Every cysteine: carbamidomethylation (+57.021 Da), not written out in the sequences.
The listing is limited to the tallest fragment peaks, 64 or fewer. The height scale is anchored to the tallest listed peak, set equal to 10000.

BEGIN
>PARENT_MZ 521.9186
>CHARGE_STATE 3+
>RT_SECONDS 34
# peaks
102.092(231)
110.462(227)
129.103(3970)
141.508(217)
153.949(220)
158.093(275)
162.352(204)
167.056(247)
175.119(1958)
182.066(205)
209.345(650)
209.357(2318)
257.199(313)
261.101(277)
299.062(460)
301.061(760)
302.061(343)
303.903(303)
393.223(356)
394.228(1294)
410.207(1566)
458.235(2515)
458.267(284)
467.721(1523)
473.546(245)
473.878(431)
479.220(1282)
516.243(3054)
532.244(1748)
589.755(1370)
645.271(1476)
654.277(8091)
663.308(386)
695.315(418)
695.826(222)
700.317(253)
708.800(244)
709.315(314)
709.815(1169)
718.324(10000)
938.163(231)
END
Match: KKEDEDRSNTGER
Certainty: 0.99
Molecular formula: C60H102N22O27; Source protein: Serine protease inhibitor Kazal-type 5 (SPINK5, Q9NQ38); Residues: 823-835; Precursor neutral mass: 1562.734 Da; Stretches of unproven order: S8-E12
Fragment assignments: 129.103 b2^2 | 158.093 y1-17 | 175.119 y1 | 257.199 b2 | 410.207 y7^2 | 467.721 y8^2 | 479.220 y12^3 | 516.243 precursor-17^3 | 532.244 y9^2 | 589.755 y10^2 | 645.271 y11-18^2 | 654.277 y11^2 | 663.308 y6 | 695.315 b12^2 | 709.315 y12-18^2 | 709.815 y12-17^2 | 718.324 y12^2

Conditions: This one is from Homo sapiens. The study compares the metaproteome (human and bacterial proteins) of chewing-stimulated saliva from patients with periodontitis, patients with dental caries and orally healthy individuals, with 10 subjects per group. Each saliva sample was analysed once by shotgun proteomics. The sample: material: stimulated saliva; extract: LysC and trypsin digest; method: nano-LC C18 reversed phase, Q Exactive HF, top12 DDA HCD. Protein cleavage by trypsin. Peptide fragmentation: HCD.